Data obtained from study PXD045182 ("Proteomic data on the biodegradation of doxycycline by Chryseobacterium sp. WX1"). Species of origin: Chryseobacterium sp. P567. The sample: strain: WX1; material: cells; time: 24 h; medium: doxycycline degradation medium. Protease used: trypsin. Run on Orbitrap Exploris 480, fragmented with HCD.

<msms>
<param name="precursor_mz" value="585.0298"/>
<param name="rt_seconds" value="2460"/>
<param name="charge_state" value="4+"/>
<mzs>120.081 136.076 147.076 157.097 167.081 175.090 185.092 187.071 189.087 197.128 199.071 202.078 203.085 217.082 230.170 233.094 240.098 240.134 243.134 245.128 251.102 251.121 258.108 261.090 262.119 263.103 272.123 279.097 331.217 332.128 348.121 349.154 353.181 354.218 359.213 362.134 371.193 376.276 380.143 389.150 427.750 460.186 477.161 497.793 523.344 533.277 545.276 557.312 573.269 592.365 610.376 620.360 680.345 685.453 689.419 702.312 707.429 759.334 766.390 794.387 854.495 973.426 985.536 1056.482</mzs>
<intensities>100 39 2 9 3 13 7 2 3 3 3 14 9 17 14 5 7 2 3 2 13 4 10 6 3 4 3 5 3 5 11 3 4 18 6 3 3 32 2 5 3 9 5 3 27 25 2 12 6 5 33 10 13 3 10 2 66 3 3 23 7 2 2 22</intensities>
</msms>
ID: AMEQIEGVDYSEMFPSFK[+229.1629]
P(correct): 99%
Modifications: a TMT 6/10/11-plex tag on K18
Formula: C102[13C]4H158N21[15N]O33S2
Calculated monoisotopic mass: 2336.0908 Da
Precursor mass error: -0.3 ppm
Explained intensity: 77%
Cleavages seen: 13 of 17
Source protein: Large ribosomal subunit protein uL10 (rplJ, A0A411DI83)
Protein positions: 61-78
Observed mass: 2336.090 Da
Order taken from the database: A1-M2, V8-D9, Y10-E12
Assignments:
* 120.081 = immonium F
* 136.076 = immonium Y
* 157.097 = int(GV)
* 167.081 = int(PS-H2O)
* 175.090 = a2
* 185.092 = int(PS)
* 187.071 = int(EG)
* 189.087 = int(SE-CO)
* 199.071 = int(SE-H2O)
* 203.085 = b2
* 217.082 = int(SE)
* 230.170 = intact tag
* 233.094 = int(ME-CO)
* 240.098 = int(EQ-H2O)
* 243.134 = int(IE)
* 245.128 = int(FP)
* 251.102 = int(YS)
* 258.108 = int(EQ)
* 261.090 = int(ME)
* 272.123 = int(GVD)
* 279.097 = int(DY)
* 332.128 = b3
* 348.121 = int(SEM)
* 353.181 = int(EQI-H2O)
* 354.218 = y4++
* 362.134 = int(YSE-H2O)
* 371.193 = int(EQI)
* 376.276 = y1
* 380.143 = int(YSE)
* 389.150 = int(MEQ)
* 427.750 = y5++
* 460.186 = b4
* 523.344 = y2
* 545.276 = a5
* 573.269 = b5
* 592.365 = y3-H2O
* 610.376 = y3
* 689.419 = y4-H2O
* 702.312 = b6
* 707.429 = y4
* 759.334 = b7
* 854.495 = y5
* 973.426 = b9
* 985.536 = y6